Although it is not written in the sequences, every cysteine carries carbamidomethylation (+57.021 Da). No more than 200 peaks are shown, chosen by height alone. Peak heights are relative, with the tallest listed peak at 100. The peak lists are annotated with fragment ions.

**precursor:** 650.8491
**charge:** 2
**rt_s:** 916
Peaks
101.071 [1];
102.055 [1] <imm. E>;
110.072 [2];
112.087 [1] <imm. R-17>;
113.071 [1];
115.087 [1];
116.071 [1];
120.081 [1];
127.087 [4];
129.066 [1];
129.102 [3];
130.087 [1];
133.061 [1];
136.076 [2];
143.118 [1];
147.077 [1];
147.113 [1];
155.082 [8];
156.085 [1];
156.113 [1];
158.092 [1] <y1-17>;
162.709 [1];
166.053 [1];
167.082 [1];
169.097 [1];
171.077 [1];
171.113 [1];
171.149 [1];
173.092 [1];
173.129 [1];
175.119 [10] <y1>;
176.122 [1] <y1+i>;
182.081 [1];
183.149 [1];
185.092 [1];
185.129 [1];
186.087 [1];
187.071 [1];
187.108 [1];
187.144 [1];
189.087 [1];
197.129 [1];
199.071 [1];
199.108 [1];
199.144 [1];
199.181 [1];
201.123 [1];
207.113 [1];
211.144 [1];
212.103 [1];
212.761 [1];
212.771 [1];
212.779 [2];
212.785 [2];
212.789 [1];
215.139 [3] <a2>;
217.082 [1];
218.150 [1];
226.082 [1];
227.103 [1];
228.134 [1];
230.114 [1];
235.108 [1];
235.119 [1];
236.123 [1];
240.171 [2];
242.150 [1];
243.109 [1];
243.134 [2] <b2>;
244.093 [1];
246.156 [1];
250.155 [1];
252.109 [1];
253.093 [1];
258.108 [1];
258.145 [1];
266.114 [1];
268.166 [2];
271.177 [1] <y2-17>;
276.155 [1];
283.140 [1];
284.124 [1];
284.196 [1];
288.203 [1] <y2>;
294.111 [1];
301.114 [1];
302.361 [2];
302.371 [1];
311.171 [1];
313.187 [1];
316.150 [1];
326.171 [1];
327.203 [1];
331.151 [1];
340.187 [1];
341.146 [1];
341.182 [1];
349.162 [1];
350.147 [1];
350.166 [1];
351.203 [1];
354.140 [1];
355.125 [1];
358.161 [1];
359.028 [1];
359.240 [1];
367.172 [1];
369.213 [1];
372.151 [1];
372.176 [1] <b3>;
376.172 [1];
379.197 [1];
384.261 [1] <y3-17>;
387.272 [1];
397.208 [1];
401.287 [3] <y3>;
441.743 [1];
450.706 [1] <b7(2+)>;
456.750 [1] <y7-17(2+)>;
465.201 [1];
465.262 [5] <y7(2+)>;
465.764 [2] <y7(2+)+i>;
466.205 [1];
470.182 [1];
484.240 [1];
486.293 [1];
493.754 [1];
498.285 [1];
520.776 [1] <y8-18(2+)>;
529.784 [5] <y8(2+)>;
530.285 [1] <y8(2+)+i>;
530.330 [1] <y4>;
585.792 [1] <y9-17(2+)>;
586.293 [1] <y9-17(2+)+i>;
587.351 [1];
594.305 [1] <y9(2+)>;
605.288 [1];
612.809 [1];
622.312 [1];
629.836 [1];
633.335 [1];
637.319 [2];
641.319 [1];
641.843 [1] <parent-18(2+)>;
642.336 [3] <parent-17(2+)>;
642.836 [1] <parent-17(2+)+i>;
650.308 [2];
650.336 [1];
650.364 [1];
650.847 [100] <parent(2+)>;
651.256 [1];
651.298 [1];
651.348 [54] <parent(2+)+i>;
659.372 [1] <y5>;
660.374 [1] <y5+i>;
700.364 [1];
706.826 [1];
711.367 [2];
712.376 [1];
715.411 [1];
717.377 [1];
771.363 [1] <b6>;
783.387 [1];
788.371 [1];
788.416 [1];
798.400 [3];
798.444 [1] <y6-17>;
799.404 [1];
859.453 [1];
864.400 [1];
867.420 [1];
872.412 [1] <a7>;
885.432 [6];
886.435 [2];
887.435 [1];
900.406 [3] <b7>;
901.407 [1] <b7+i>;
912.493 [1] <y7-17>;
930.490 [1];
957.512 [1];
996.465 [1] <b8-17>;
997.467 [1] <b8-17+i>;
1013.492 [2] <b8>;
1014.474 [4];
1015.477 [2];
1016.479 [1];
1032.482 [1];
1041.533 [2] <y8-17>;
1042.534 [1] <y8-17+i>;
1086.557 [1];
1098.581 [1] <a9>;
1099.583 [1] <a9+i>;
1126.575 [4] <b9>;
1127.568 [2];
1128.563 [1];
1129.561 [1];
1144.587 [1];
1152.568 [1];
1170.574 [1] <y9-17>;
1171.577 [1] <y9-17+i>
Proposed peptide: IEENREEILR (99%)
Elemental formula: C54H93N17O20 | Error: +4.1 ppm | Explained intensity: 64% | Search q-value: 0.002 | Precursor neutral mass: 1299.684 Da | Residues whose order the peaks leave open: N4-R5

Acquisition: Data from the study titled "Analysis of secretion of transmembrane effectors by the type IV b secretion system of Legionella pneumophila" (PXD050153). Taxon: Legionella pneumophila. The study asks how transmembrane-domain effectors of Legionella pneumophila are secreted by the type IVb (Dot/Icm) secretion system. Bacterial crude membranes were separated on a sucrose density gradient into 12 fractions, and fractions were analysed by in-gel digestion and LC-MS/MS to profile effector localisation. Some inner membrane samples were urea-extracted before analysis. enzyme=trypsin. For these measurements the instrument was Q Exactive and fragmentation was done by HCD.